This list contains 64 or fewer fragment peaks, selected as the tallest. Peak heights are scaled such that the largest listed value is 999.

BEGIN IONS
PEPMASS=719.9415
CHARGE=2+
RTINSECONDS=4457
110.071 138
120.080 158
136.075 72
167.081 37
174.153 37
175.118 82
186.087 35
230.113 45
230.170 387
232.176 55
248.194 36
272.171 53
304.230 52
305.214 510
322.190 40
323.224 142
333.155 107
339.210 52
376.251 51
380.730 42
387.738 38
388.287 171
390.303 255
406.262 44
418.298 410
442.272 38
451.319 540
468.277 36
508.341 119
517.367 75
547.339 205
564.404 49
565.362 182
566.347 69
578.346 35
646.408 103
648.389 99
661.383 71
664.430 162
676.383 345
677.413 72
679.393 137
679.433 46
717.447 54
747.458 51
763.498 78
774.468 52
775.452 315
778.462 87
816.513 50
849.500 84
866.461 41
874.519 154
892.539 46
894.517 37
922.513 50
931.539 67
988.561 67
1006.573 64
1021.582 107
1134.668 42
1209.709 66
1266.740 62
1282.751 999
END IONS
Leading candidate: (tmtpro)-LVEAVDGK(tmtpro)
Match confidence: toss-up, 55%
Could also be: (tmtpro)-IVEAVDGK(tmtpro) [long shot, 35%]
These differ only by I and L, which have the same mass.
Neutral mass: 1437.868 Da
Peaks accounted for (top candidate): 305.214 whole tag, 390.303 a1, 418.298 b1, 451.319 y1, 508.341 y2, 517.367 b2, 646.408 b3, 717.447 b4, 816.513 b5, 922.513 y6, 931.539 b6, 988.561 b7, 1021.582 y7
Apparently also in the isolation window: (tmtpro)-LEEVVNK(tmtpro) [z=2] - 547.339 b2, 565.362 y2, 664.430 y3, 676.383 b3, 763.498 y4, 775.452 b4, 874.519 b5, 892.539 y5

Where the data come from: Taxonomy: Mus musculus. Cleavage enzyme: trypsin. Spectra were acquired on Orbitrap Fusion Lumos.